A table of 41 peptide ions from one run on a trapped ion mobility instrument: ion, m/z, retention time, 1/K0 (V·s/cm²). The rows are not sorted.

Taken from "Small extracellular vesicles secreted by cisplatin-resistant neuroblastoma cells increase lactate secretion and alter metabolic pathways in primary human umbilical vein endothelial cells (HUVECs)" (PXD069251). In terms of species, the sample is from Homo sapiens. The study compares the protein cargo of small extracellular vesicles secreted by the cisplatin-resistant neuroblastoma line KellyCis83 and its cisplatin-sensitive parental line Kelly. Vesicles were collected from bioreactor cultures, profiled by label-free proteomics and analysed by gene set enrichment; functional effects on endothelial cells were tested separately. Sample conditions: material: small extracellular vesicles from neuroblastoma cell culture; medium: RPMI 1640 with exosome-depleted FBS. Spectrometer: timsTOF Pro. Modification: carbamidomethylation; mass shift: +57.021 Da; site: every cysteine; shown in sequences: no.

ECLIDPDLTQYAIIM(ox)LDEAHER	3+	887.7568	49.1	1.106
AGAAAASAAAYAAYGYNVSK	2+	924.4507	29.8	1.237
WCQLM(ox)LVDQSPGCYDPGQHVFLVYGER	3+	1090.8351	45.2	1.061
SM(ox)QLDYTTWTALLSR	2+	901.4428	49.2	1.092
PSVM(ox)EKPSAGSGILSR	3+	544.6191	17.6	0.801
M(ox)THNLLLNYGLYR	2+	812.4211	33.5	1.065
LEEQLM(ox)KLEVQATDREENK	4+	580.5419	25.8	0.855
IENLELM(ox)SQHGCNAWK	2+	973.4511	23.9	1.139
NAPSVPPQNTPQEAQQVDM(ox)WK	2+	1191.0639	27.8	1.217
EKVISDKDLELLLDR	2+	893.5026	37.1	1.133
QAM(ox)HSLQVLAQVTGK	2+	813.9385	26.1	1.138
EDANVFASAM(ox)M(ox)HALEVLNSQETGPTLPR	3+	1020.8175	48.9	1.068
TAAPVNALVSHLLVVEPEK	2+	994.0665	46.8	1.258
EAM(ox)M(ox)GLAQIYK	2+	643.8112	23.3	0.938
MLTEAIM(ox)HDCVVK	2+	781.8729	23.3	1.074
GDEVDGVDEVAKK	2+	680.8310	14.7	0.965
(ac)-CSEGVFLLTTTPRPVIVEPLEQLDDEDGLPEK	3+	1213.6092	57.7	1.126
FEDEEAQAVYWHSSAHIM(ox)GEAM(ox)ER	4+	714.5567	27.0	0.933
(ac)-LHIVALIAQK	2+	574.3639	42.0	0.914
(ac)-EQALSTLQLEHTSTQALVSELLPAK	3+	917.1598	53.8	1.142
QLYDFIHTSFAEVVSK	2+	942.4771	47.1	1.166
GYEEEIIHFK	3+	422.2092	29.2	0.753
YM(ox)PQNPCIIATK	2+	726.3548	22.2	0.985
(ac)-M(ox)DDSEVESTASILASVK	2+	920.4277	46.8	1.207
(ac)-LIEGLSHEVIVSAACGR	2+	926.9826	42.4	1.180
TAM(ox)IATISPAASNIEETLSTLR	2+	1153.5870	50.0	1.300
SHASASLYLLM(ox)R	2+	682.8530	25.4	0.973
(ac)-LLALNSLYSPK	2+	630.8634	49.4	0.993
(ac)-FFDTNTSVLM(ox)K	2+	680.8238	47.4	0.960
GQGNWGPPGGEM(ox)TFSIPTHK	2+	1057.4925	30.6	1.171
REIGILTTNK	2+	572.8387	16.8	0.886
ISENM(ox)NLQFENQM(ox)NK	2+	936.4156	20.3	1.091
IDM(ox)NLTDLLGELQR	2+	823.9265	50.3	1.071
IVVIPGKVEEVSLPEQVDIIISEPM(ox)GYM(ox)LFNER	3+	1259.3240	56.0	1.127
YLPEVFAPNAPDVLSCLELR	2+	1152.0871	56.5	1.254
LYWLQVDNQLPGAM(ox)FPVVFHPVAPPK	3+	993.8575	54.3	1.056
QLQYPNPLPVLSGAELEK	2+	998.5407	47.4	1.175
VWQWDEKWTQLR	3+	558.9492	38.2	0.825
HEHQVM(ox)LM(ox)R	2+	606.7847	9.1	0.918
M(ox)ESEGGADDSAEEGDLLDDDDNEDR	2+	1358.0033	26.4	1.225
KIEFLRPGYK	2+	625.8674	18.6	0.951